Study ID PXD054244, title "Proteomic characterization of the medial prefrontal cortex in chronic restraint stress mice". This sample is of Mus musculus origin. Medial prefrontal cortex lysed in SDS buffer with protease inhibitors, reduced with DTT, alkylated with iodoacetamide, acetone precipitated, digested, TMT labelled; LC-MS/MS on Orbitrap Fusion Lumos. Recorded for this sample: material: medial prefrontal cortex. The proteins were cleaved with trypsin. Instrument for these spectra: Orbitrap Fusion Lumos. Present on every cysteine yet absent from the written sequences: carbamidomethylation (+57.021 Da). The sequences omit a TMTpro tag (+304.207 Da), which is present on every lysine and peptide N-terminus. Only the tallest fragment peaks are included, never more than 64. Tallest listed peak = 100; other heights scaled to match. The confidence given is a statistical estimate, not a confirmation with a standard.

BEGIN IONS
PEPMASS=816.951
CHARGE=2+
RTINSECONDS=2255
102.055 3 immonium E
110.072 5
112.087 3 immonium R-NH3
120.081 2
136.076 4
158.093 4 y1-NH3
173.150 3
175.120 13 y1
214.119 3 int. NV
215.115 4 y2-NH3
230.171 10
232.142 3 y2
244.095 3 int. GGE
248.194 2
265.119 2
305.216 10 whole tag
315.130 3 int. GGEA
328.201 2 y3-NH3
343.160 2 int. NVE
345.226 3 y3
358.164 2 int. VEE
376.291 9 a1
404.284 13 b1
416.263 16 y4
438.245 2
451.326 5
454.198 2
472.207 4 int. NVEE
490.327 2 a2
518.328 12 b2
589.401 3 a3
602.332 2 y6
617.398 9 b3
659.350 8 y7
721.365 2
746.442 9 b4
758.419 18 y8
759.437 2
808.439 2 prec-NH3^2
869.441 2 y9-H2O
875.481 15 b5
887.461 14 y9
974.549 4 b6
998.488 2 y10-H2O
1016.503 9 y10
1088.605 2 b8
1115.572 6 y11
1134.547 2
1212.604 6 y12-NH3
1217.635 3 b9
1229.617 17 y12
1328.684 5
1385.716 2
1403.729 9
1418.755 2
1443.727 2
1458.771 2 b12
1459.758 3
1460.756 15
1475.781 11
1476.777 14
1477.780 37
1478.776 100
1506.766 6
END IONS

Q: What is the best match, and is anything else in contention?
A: VNVEEVGGEALGR
Match confidence: secure, 99%
Close rivals: none in contention

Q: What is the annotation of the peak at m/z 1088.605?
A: m/z 1088.605 is identified as b8, representing the first 8 residues (VNVEEVGG), charge 1+.

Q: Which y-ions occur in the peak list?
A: y1, y2, y3, y4, y6, y7, y8, y9, y10, y11 and y12.